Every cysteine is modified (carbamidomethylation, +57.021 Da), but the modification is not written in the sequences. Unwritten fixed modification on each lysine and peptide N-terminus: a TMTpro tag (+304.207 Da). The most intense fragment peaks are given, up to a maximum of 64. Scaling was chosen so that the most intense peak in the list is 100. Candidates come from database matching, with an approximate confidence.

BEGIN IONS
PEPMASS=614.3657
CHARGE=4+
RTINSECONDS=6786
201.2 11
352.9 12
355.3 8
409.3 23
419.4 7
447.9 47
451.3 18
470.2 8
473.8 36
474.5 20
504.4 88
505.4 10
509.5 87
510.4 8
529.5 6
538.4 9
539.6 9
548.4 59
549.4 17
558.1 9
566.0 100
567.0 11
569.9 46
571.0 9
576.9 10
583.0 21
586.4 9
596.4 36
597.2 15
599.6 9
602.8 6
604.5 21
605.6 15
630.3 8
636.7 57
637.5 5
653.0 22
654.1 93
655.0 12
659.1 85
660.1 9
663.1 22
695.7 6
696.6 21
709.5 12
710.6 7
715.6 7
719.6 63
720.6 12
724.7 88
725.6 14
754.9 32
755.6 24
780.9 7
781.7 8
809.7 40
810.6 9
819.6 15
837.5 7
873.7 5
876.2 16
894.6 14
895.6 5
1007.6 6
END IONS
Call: YAGLQGLMSVLAEIRPK
Match probability: 99%
Modified residues: only the fixed ones | Chemical formula: C99[13C]14H190N24[15N]4O29S | Error: +0.5 ppm | Bonds covered: 13 of 16 | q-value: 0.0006 | From protein: Glycogen debranching enzyme (AGL, P35573) | Precursor neutral mass: 2453.434 Da
Annotated peaks:
| m/z | ion |
|---|---|
| 451.3 | y1 |
| 548.4 | y2 |
| 352.9 | y3^2 |
| 409.3 | y4^2 |
| 473.8 | y5^2 |
| 509.5 | y6^2 |
| 566.0 | y7^2 |
| 659.1 | y9^2 |
| 724.7 | y10^2 |
| 780.9 | y11^2 |
| 809.7 | y12^2 |
| 873.7 | y13^2 |
| 583.0 | y13^3 |
| 596.4 | b3 |
| 709.5 | b4 |
| 837.5 | b5 |
| 419.4 | b5^2 |
| 894.6 | b6 |
| 1007.6 | b7 |
| 569.9 | b8^2 |
| 719.6 | b11^2 |
| 754.9 | b12^2 |
| 819.6 | b13^2 |
| 876.2 | b14^2 |
| 715.6 | y10-H2O^2 |
| 604.5 | b9-H2O^2 |
| 654.1 | b10-H2O^2 |
| 663.1 | b10^2 or y16^3 |
| 549.4 | y2 13C |
| 597.2 | b3 13C |
| 895.6 | b6 13C |

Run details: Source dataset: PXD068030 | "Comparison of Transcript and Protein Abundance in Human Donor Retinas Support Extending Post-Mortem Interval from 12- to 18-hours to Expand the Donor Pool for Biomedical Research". This one is from Homo sapiens. Recorded for this sample: material: retina (macular punch inferior to fovea); mixed in multiplex: post-mortem interval 12 h and 18 h, 7 donors; fraction: high pH fraction 50% acetonitrile. Peptides were produced with trypsin as the protease. Spectra were acquired by CID fragmentation; the instrument was Orbitrap Eclipse. Fragments were measured at unit resolution, so match them within 0.5 m/z.